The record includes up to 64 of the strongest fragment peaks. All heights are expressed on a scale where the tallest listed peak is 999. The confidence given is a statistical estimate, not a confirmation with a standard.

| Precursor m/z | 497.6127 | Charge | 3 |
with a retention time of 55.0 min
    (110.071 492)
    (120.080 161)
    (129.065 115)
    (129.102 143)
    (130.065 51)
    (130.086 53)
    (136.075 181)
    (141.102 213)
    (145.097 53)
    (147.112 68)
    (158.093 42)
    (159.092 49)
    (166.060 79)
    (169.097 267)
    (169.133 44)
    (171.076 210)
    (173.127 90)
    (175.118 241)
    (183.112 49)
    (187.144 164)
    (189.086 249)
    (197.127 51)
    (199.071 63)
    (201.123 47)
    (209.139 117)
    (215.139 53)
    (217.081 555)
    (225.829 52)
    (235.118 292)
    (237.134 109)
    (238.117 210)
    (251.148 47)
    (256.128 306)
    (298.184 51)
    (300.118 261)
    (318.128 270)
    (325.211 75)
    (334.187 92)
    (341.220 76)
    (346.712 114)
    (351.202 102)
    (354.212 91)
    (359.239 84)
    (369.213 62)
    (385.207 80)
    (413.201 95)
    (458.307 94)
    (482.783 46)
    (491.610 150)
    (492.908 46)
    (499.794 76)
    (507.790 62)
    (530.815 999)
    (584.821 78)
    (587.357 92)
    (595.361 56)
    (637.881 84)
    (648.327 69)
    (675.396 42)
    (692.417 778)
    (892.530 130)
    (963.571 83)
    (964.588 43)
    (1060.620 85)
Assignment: TDTLPASIPHVIAR
How sure: confident
Modifications: none
Monoisotopic mass: 1489.8253 Da
Matched intensity: 77%
Protein's organism: Homo sapiens
Measured neutral mass: 1489.816 Da
Peptide ends: one end was not made by the enzyme
Stretches of unproven order: T1-D2, S7-I8, I12-A13
Peaks accounted for:
y10++ 530.815
y6 692.417
b2 217.081
H immonium 110.071
internal-PAS 256.128
internal-PH 235.118
b3 318.128
internal-PA 169.097
b3-H2O 300.118
a2 189.086
y1 175.118
internal-PA-CO 141.102
internal-PAS-H2O 238.117
internal-TL-CO 187.144
prec-H2O+++ 491.610
y8 892.530
internal-HV-CO 209.139
y6++ 346.712
internal-HV 237.134
b4-H2O 413.201
y4 458.307
y11++ 587.357
internal-PHV 334.187
internal-SI-CO 173.127
y10 1060.620
y3 359.239
y12++ 637.881
y9 963.571
b2-H2O 199.071
internal-LPAS 369.213
y5 595.361
internal-TL 215.139
y5++ 298.184
internal-TL-H2O 197.127
internal-SI-H2O 183.112
internal-SI 201.123
y1-NH3 158.093
y6-NH3 675.396

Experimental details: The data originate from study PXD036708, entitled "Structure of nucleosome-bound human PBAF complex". The sample was prepared from Homo sapiens. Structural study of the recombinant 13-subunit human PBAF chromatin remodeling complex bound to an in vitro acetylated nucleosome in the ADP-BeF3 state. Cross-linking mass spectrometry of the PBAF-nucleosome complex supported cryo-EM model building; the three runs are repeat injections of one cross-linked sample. Conditions of this sample: strain: Expi293F; material: purified recombinant PBAF complex bound to acetylated nucleosome; treatment: DSS cross-linking with ADP-BeF3. Digest: trypsin. Acquired on Q Exactive with HCD.